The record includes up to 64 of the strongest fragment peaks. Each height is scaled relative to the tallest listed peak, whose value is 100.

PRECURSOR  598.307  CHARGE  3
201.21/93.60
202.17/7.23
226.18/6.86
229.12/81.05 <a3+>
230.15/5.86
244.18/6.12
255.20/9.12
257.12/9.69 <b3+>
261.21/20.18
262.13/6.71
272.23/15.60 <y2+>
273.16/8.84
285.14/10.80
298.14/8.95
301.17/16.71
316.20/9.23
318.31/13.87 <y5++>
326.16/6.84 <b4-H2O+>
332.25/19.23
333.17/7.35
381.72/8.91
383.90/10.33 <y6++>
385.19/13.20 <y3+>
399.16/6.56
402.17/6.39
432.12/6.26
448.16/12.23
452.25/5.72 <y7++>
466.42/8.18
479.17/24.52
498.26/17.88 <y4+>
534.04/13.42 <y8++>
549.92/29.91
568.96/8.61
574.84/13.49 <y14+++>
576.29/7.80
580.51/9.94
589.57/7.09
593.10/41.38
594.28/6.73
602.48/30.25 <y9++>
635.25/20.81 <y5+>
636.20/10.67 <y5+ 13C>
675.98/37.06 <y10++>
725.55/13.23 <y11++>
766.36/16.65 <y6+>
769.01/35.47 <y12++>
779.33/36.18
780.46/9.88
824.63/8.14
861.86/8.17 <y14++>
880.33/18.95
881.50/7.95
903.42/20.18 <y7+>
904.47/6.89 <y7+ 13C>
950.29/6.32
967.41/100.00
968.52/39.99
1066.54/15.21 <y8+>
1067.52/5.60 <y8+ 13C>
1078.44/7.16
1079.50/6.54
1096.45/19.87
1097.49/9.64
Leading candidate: AGQSVFHYHMHIIPR
Probability correct: 99%
PTMs: none; Elemental formula: C82H121N25O19S; Theoretical neutral mass: 1791.8991 Da; Share of listed intensity explained: 38%; Cleavages seen: 12 of 14; Protein match: Protein hit (hit, O07513); Position in protein: 94-108; Observed mass: 1791.899 Da; Order not shown by the fragments: G2-Q3, P14-R15

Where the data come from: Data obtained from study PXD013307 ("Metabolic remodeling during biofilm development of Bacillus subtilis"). The sample comes from Bacillus subtilis subsp. subtilis NCIB 3610 = ATCC 6051 = DSM 10. Conditions of this sample: strain: NCIB 3610; material: pellicle biofilm cells; time: 32 h. The digestion used trypsin. Fragmentation type: HCD. Fragment m/z values are accurate only to about 0.5.